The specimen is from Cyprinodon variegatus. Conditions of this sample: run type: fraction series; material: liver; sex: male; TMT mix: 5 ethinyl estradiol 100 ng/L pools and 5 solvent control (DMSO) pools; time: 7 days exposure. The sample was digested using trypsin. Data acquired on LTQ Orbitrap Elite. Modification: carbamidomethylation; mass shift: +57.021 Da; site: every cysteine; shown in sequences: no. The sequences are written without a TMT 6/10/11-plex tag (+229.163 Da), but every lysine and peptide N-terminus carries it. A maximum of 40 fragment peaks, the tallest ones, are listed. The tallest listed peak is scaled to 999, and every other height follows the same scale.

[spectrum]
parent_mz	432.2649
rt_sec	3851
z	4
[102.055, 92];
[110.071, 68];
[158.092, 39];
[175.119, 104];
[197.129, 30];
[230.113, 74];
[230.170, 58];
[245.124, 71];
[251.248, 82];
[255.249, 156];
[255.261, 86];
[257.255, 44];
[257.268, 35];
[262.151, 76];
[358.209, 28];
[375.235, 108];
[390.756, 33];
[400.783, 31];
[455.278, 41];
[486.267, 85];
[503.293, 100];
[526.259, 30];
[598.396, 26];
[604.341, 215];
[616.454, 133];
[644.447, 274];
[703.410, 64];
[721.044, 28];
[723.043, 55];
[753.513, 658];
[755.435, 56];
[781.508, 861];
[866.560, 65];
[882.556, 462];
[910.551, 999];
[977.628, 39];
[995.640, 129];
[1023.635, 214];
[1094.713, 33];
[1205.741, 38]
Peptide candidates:
- GKHELVTQLSR, probability 99%
Elemental formula: C70[13C]8H134N20[15N]2O21 | Error: +0.1 ppm | Explained intensity: 85% | Backbone bonds with an ion: 9 of 10 | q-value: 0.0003 | Source protein: Hexose-6-phosphate dehydrogenase (glucose 1-dehydrogenase) (A0A3Q2CHZ9) | Position in protein: 749-759 | Species: Cyprinodon variegatus
Fragment assignments:
imm E	102.055
imm H	110.071
y1-NH3	158.092
y1	175.119
int. TQ	230.113
whole tag	230.170
y2-NH3	245.124
y2	262.151
y3-NH3	358.209
y3	375.235
y4-NH3	486.267
y4	503.293
y5	604.341
a2	616.454
b2	644.447
y6	703.410
a3	753.513
b3	781.508
a4	882.556
b4	910.551
a5	995.640
b5	1023.635
b7-H2O	1205.741